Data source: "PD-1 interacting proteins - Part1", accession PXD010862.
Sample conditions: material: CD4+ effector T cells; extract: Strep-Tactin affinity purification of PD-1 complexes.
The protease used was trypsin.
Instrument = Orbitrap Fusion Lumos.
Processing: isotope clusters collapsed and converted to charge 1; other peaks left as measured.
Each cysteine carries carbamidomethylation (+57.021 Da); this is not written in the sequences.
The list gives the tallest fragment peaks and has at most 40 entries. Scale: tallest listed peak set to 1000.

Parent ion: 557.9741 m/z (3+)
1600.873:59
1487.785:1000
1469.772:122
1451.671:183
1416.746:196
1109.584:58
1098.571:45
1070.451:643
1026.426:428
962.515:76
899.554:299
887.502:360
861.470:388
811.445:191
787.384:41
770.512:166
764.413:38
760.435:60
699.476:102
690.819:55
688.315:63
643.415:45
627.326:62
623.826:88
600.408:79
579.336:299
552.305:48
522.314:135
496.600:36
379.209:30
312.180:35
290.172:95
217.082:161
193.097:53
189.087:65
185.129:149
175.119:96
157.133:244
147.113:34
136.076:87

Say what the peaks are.
* 175.119 = y1
* 312.180 = y2
* 522.314 = y4
* 579.336 = y5
* 290.172 = y5^2+
* 764.413 = y7
* 861.470 = y8
* 962.515 = y9
* 1109.584 = y10
* 623.826 = y11^2+
* 1416.746 = y13
* 1487.785 = y14
* 496.600 = y14^3+
* 1600.873 = y15
* 185.129 = b2
* 811.445 = b8
* 1469.772 = y14-18
* 157.133 = a2
* 379.209 = int AGLH

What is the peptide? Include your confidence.
1) ALAGLHFTPGQGPIHR, 99%